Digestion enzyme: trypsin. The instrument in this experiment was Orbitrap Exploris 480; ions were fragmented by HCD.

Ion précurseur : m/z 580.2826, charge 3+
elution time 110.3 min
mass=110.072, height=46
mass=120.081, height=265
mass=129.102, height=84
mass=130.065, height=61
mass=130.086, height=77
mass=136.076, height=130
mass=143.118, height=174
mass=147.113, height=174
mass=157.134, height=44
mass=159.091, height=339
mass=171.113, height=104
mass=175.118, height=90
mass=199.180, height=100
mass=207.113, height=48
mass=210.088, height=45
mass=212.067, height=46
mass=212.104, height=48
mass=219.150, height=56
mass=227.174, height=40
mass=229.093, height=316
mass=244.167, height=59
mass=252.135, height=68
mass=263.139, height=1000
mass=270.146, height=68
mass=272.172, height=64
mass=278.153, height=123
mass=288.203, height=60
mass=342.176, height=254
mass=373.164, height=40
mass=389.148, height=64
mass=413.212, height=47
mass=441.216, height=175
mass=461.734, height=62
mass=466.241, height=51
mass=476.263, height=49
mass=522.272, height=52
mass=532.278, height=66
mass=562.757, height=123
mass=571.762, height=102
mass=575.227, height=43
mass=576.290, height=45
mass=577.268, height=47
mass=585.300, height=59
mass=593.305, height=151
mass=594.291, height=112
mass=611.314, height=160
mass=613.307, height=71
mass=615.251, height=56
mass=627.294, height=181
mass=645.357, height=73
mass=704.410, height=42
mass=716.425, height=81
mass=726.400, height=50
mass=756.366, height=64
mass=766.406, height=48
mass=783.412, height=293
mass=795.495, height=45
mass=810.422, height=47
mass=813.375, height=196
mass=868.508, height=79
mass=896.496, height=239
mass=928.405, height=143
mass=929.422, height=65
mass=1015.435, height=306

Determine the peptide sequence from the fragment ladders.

Precursor: m/z 580.2826; charge: 3+; neutral mass: 1737.826 Da.

y series | from C-terminus | start H2O + H+ (19.018):
y1 147.113: +128.095 = K
y2 278.153: +131.040 = M
y3 441.216: +163.063 = Y
y4 627.294: +186.078 = W
y5 813.375: +186.081 = W
y6 928.405: +115.030 = D
y7 1015.435: +87.030 = S
The gap from the last y ion to the whole peptide (MH+) is 723.40, which corresponds to unidentified residues

b-ion series, N-terminus onward, starting at 1.007 (a proton):
b2 229.093: +228.086 = a mass that would fit M + P, or N + N
b3 342.176: +113.083 = L/I
b? 611.314: +269.138 = unidentified residues

Joining the ladders at b 611.314 and y 1015.435: 113.09 = L/I

Together the steps give [228.086 Da]L[269.138 Da]LSDWWYMK, with each open stretch written as its mass. L = Leu or Ile.

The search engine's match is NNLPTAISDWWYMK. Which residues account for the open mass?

The gap of 228.086 is NN, calculated 228.086.
The gap of 269.138 is PTA, calculated 269.138.
Whole peptide: calculated 1737.818 Da, measured 1737.826.

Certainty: 0.99
Peak assignments:
m/z 129.102: y(1)-H2O
m/z 130.086: y(1)-NH3
m/z 136.076: Imm-Y
m/z 147.113: y(1)
m/z 159.091: Imm-W
m/z 212.067: b(2)-NH3
m/z 229.093: b(2)
m/z 252.135: internal PTA-H2O
m/z 270.146: internal PTA
m/z 278.153: y(2)
m/z 342.176: b(3)
m/z 389.148: internal SDW
m/z 441.216: y(3)
m/z 522.272: b(5)-H2O
m/z 575.227: internal SDWW
m/z 593.305: b(6)-H2O
m/z 594.291: b(6)-NH3
m/z 611.314: b(6)
m/z 627.294: y(4)
m/z 813.375: y(5)
m/z 928.405: y(6)
m/z 1015.435: y(7)